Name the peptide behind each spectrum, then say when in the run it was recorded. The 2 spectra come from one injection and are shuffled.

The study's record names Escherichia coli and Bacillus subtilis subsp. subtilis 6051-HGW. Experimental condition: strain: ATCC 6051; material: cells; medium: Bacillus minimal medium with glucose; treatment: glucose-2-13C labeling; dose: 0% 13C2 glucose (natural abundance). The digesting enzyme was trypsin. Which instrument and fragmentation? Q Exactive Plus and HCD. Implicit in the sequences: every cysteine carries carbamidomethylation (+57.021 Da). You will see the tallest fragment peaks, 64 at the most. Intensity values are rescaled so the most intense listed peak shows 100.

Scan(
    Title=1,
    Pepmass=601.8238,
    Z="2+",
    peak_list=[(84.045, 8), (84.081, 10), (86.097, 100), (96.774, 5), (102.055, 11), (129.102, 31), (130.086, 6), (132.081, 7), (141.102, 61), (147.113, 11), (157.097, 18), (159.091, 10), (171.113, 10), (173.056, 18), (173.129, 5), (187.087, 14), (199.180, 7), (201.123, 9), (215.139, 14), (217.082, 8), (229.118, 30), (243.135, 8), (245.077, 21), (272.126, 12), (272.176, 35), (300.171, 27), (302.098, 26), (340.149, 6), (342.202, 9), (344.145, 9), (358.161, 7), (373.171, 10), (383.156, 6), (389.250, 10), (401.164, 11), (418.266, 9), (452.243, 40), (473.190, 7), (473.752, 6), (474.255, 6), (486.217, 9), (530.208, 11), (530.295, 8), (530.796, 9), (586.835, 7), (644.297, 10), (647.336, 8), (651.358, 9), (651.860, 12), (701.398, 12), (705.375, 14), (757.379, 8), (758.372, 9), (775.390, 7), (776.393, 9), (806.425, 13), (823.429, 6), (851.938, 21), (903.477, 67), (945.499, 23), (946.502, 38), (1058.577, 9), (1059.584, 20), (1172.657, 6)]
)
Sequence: IWPTSAEIASK
Match probability: 99%
Annotated peaks: 86.097 is immonium L/I | 903.477 is y9+ | 452.243 is y9++ | 272.176 is a2+ | 129.102 is y1-H2O+ | 300.171 is b2+ | 705.375 is y7+ | 806.425 is y8+ | 147.113 is y1+ | 102.055 is immonium E | 84.081 is immonium K-NH3 | 159.091 is immonium W | 486.217 is int PTSAE | 418.266 is y4+ | 84.045 is immonium E-H2O | 130.086 is y1-NH3+
Looks chimeric with: VGDEVEIIGLQEENKK [z=3] - 157.097 is b2+ | 272.126 is b3+ | 389.250 is y3+ | 401.164 is b4+ | 647.336 is y5+ | 775.390 is y6+ | 945.499 is y8+
Elution time: 66.8 minutes

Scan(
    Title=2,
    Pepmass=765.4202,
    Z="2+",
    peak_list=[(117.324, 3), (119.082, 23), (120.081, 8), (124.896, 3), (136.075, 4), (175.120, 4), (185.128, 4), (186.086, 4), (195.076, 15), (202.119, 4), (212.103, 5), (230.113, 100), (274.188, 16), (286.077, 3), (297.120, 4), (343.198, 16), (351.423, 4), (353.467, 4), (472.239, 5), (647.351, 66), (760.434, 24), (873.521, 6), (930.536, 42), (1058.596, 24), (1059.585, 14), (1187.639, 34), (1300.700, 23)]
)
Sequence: TQIEQGLLPFEVR
Match probability: 99%
Annotated peaks: 230.113 is b2+ | 647.351 is y5+ | 930.536 is y8+ | 1187.639 is y10+ | 760.434 is y6+ | 1058.596 is y9+ | 343.198 is b3+ | 274.188 is y2+ | 120.081 is immonium F | 873.521 is y7+ | 212.103 is b2-H2O+ | 472.239 is b4+ | 186.086 is int QG | 202.119 is a2+ | 175.120 is y1+
Elution time: 92.1 minutes